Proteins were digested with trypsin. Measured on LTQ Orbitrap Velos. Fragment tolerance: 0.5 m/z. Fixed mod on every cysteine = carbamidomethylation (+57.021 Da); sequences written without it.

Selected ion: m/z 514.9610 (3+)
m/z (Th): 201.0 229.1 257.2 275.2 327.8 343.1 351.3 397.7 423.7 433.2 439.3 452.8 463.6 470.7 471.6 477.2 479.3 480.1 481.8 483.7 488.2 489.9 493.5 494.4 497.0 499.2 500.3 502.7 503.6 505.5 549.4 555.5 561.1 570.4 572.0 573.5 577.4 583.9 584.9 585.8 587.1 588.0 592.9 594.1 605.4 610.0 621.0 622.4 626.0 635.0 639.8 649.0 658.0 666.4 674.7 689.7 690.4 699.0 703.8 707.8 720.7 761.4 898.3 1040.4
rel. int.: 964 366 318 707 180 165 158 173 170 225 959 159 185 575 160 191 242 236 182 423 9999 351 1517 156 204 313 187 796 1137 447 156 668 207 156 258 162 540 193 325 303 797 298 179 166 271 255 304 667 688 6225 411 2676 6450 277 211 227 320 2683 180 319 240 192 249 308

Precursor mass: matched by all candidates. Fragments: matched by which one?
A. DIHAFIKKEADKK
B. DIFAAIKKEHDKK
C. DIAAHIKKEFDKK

C (DIAAHIKKEFDKK). Looking at matched b and y ions, we get 10 for A, 7 for B and 13 for C.

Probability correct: 99%
Fragment assignments:
y11++	658.0
b11++	635.0
b12++	699.0
y11-H2O++	649.0
b9++	503.6
a2	201.0
b8++ or y11+++	439.3
y9++	587.1
y2	275.2
y10++	622.4
b10++	577.4
b2	229.1
y2-H2O	257.2
y5	666.4